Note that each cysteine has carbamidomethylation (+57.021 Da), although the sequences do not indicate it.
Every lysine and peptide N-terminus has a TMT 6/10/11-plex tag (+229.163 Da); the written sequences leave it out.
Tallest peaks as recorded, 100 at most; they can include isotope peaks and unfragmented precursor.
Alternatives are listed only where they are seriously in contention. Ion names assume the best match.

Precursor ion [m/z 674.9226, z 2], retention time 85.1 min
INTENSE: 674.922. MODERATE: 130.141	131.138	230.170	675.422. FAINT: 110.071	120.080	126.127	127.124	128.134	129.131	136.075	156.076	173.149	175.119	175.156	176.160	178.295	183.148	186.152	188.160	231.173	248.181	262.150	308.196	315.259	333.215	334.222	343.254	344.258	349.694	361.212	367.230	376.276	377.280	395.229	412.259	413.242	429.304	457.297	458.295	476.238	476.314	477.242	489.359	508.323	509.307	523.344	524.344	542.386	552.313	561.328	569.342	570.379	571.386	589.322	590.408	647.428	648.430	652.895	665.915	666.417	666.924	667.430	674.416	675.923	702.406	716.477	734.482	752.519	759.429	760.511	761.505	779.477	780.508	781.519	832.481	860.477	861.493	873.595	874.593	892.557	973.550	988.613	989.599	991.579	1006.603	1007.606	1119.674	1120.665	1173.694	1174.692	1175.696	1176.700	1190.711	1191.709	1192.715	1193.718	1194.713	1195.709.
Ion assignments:
tag reporter: 126.127
tag reporter: 127.124
tag reporter: 128.134
tag reporter: 129.131
tag reporter: 130.141
tag reporter: 131.138
intact tag: 230.170
intact tag M+1: 231.173
a1: 333.215
b1: 361.212
y1: 376.276
y1 M+1: 377.280
b2: 476.238
b2 M+1: 477.242
y2: 489.359
a3: 561.328
b3: 589.322
y3: 590.408
y4: 647.428
y4 M+1: 648.430
precursor-H2O²⁺: 665.915
precursor-H2O²⁺ M+1: 666.417
precursor-H2O²⁺ M+2: 666.924
precursor-H2O²⁺ M+3: 667.430
b4: 702.406
b5: 759.429
y5: 760.511
a6: 832.481
b6: 860.477
y6: 873.595
y6 M+1: 874.593
b7: 973.550
y7: 988.613
Candidate: MDILGTLK
Conf.: fairly high
Other contenders: -
PTMs: only the fixed ones; Mass error: +7.8 ppm; Matched intensity: 38%; Cleavages seen: 7 of 7; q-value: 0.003; Protein match: Paladin (Pald1, P70261); Species: Mus musculus

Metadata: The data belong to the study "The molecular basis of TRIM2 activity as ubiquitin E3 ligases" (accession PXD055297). Species in the dataset: Homo sapiens and Mus musculus. Sample conditions: method: TMT isobaric labelling, high pH reversed-phase fractionation, nanoLC-MS/MS DDA; fraction: fraction 7. Peptides were generated by digestion with trypsin. The data were collected using HCD fragmentation.